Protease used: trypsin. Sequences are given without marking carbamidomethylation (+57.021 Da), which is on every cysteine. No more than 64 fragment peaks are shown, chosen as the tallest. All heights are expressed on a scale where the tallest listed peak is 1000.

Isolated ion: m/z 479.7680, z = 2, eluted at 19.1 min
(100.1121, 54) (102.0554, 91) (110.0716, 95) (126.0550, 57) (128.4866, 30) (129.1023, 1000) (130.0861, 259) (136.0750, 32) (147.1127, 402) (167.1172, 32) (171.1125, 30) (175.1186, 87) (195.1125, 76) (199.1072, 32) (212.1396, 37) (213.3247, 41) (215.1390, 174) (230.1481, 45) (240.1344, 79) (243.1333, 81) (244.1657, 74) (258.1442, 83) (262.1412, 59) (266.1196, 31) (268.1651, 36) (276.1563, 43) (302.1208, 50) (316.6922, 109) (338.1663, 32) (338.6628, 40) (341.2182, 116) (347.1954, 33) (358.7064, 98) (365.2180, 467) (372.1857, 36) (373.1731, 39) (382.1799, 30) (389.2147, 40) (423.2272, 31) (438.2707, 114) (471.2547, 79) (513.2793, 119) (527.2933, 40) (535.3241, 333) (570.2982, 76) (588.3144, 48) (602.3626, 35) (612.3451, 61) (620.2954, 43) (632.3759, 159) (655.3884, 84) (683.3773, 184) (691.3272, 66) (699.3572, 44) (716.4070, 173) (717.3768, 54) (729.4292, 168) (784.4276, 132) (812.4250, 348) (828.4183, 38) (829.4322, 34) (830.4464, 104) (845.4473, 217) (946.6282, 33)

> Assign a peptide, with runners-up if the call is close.
LENRVAEK
ID confidence: very high, 99%

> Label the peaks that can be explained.
102.0554  E immonium
129.1023  y1-H2O
130.0861  y1-NH3
147.1127  y1
215.1390  a2
243.1333  b2
258.1442  y2-H2O
276.1563  y2
347.1954  y3
358.7064  y6 2+
423.2272  y7 2+
471.2547  prec-NH3 2+
513.2793  b4
602.3626  y5
612.3451  b5
655.3884  a6
683.3773  b6
716.4070  y6
784.4276  a7
812.4250  b7
828.4183  y7-NH3
845.4473  y7

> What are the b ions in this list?
b2, b4, b5, b6 and b7.

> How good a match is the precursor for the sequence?
The calculated m/z is 479.7694, so the error is -3.0 ppm.

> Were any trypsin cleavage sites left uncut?
Count: 1. Location: after R4.